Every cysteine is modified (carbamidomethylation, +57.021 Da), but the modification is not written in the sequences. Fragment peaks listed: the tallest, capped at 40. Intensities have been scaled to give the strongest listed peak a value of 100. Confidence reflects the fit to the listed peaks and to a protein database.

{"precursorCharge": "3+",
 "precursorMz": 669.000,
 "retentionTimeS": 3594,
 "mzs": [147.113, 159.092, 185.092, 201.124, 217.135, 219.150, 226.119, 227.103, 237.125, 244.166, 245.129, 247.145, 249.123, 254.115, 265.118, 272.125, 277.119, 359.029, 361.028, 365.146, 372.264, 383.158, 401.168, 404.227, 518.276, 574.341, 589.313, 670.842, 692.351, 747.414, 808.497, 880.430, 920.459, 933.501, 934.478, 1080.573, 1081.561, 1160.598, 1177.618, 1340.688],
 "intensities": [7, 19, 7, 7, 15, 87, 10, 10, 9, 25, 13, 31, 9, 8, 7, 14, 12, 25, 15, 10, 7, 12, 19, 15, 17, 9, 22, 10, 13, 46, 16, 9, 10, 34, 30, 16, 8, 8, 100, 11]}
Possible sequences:
#1 VFESTTYPFWGGFNKPK: 99%
Formula: C98H133N21O25
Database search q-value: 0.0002
Observed mass: 2003.978 Da
Peak assignments:
147.113	y1 +K
244.166	y2 +P
372.264	y3 +K
747.414	y7
933.501	y8 +W
1080.573	y9 +F
1177.618	y10 +P
589.313	y10^2
1340.688	y11 +Y
670.842	y11^2
247.145	b2 +VF
1160.598	y10-NH3
219.150	a2
217.135	internal-PF-CO
237.125	internal-TY-CO
245.129	internal-PF
249.123	internal-FE-CO
265.118	internal-TY
277.119	internal-FE
159.092	imm(W)

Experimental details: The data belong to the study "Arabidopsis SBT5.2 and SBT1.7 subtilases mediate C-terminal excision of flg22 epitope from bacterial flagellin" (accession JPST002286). The sample: organism: Arabidopsis thaliana; strain: Columbia; material: submerged culture medium; genotype: wild type; medium: B5 liquid medium with 1% sucrose; extract: Lys-C/trypsin digest. Proteins were cut into peptides with trypsin. Note that the data were acquired on Q Exactive with HCD fragmentation.